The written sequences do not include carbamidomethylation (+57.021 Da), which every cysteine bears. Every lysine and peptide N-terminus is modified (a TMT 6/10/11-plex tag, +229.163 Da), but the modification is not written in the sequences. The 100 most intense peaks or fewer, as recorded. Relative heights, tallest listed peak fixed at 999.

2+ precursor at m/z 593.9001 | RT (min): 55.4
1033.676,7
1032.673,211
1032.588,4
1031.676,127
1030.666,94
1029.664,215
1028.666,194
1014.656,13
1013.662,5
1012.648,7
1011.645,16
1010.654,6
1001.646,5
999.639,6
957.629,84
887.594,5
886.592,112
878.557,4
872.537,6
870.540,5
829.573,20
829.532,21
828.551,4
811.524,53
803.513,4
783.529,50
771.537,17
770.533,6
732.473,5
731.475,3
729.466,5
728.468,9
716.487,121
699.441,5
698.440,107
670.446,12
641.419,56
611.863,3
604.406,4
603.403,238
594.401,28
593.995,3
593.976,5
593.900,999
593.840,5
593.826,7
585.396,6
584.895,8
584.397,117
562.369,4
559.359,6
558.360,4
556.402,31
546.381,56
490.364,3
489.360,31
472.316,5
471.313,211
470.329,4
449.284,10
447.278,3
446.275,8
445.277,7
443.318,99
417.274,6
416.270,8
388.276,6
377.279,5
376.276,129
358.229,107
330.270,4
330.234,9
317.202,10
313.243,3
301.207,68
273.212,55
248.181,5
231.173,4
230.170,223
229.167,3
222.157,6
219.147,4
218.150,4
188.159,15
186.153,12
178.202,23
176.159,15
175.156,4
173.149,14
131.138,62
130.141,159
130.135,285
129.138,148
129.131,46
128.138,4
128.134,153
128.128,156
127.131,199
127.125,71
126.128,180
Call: AGLIGGIK (0.99)
Theoretical neutral mass: 1185.7851 Da; Mass error: +0.5 ppm; Intensity explained: 77%; Protein's organism: Mus musculus; Observed mass: 1185.786 Da
Assigned peaks:
* 126.128 = tag reporter
* 127.125 = tag reporter
* 127.131 = tag reporter
* 128.128 = tag reporter
* 128.134 = tag reporter
* 128.138 = tag reporter
* 129.131 = tag reporter
* 129.138 = tag reporter
* 130.135 = tag reporter
* 130.141 = tag reporter
* 131.138 = tag reporter
* 230.170 = cleaved tag
* 231.173 = cleaved tag 13C
* 273.212 = a1
* 301.207 = b1
* 330.234 = a2
* 358.229 = b2
* 376.276 = y1
* 377.279 = y1 13C
* 443.318 = a3
* 471.313 = b3
* 472.316 = b3 13C
* 489.360 = y2
* 490.364 = y2 13C
* 546.381 = y3
* 556.402 = a4
* 584.397 = b4
* 585.396 = y4-H2O
* 593.900 = parent^2+
* 594.401 = parent^2+ 13C
* 603.403 = y4
* 604.406 = y4 13C
* 641.419 = b5
* 670.446 = a6
* 698.440 = b6
* 699.441 = b6 13C
* 716.487 = y5
* 783.529 = a7
* 811.524 = b7
* 829.573 = y6
* 886.592 = y7
* 887.594 = y7 13C

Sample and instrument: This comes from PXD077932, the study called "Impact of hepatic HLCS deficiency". The sample was obtained from Mus musculus. Sample conditions: run type: fraction series; material: liver; genotype: Hlcs floxed; time: 24 h fasted; tmt mix: eGFP-injected control and iCre-injected Hlcs liver knockout; fraction: 12. Peptides were generated by digestion with trypsin. Fragmentation by HCD; spectra measured on Orbitrap Fusion Lumos.